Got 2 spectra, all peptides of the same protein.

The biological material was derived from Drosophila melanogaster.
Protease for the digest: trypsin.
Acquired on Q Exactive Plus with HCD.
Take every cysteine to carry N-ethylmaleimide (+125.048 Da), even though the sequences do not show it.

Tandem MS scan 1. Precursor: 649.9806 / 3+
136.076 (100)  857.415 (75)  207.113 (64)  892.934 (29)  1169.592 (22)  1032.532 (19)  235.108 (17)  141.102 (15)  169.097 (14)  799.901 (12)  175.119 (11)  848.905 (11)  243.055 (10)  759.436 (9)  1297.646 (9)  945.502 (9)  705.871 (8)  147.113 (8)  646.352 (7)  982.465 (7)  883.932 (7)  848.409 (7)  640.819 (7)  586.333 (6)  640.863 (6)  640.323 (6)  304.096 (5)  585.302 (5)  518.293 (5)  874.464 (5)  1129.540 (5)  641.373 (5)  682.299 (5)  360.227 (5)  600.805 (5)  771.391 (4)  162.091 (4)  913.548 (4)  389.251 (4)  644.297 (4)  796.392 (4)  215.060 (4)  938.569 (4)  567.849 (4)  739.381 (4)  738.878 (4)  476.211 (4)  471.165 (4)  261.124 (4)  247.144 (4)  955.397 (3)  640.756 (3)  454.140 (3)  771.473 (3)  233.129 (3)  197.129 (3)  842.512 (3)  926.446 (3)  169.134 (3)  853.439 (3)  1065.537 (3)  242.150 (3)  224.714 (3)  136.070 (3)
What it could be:
1. YAN[+0.9840]GMIQHSADIQELTR, confident
What each peak is:
m/z 136.076: Y immonium
m/z 857.415: y15++
m/z 207.113: a2
m/z 892.934: y16++
m/z 1169.592: y10
m/z 1032.532: y9
m/z 235.108: b2
m/z 799.901: y14++
m/z 175.119: y1
m/z 848.905: y15-NH3++
m/z 759.436: y6
m/z 1297.646: y11
m/z 945.502: y8
m/z 705.871: y12++
m/z 646.352: y5
m/z 883.932: y16-H2O++
m/z 848.409: y15-H2O++
m/z 640.819: y11-NH3++
m/z 640.323: y11-H2O++
m/z 304.096: internal-N[+0.9840]GM
m/z 585.302: y10++
m/z 518.293: y4
m/z 874.464: y7
m/z 771.391: y13++
m/z 389.251: y3
m/z 242.150: internal-IQ

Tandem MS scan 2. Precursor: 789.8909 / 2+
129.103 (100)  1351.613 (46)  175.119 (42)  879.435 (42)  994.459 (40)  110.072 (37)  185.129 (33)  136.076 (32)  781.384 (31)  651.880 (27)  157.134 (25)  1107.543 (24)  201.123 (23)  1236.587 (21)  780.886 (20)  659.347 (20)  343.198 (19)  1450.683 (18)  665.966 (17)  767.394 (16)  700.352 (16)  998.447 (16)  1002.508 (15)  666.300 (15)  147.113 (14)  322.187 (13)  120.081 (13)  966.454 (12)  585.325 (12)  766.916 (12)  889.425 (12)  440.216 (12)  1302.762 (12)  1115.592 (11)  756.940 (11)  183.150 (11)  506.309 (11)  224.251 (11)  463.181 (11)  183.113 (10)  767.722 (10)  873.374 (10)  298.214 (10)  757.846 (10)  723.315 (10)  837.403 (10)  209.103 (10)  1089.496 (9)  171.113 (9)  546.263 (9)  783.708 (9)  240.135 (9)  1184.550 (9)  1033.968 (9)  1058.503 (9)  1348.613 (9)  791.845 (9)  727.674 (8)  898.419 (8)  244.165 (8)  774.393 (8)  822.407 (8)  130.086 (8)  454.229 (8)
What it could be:
1. KVDELN[+0.9840]GYLNQER, confident
What each peak is:
m/z 1351.613: y11
m/z 175.119: y1
m/z 879.435: y7
m/z 994.459: y8
m/z 136.076: Y immonium
m/z 781.384: precursor-NH3++
m/z 1107.543: y9
m/z 1236.587: y10
m/z 780.886: precursor-H2O++
m/z 659.347: y5
m/z 343.198: b3
m/z 1450.683: y12
m/z 700.352: b6
m/z 585.325: b5
m/z 440.216: y7++
m/z 546.263: y4
m/z 822.407: y6
m/z 454.229: b4-H2O

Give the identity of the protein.
Nucleoprotein TPR (Mgtor, A1Z8P9).